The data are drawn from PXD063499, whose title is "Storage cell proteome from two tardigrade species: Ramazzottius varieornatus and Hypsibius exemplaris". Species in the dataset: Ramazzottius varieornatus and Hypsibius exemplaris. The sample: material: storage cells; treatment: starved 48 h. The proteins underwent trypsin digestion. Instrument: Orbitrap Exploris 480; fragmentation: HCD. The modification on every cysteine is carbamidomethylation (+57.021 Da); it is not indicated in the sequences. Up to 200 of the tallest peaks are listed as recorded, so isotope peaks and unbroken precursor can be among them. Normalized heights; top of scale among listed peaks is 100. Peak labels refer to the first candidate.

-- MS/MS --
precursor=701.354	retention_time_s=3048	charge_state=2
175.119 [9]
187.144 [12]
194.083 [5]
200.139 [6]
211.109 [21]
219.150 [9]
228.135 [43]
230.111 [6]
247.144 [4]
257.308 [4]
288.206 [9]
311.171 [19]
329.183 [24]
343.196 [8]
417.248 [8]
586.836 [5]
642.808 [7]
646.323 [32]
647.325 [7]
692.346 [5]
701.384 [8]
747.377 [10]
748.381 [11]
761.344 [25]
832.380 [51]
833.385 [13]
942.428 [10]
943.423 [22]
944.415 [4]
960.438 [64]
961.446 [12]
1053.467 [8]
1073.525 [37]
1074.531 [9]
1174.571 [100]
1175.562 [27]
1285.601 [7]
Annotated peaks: y10 (1174.571); y8 (960.438); y7 (832.380); b2 (228.135); y9 (1073.525); y5 (646.323); y6 (761.344); b3 (329.183); b2-NH3 (211.109); b3-H2O (311.171); y7 13C (833.385); y8 13C (961.446); y8-H2O (942.428); y9 13C (1074.531); y1 (175.119); y2 (288.206); int(QTL) (343.196); y3 (417.248); y11-H2O++ (642.808); y11-NH3 (1285.601); y5 13C (647.325); a2 (200.139); prec-H2O++ (692.346)
Best match: VQTLQADNDELR, confident, 99%
Mods: none; Molecular formula: C57H96N18O23; Monoisotopic mass: 1400.6896 Da; Intensity explained: 79%; Backbone bonds with an ion: 9 of 11; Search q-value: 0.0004; From protein: Paramyosin (BV898_02601, A0A1W0X882); Order taken from the database: V1-Q2, N8-D9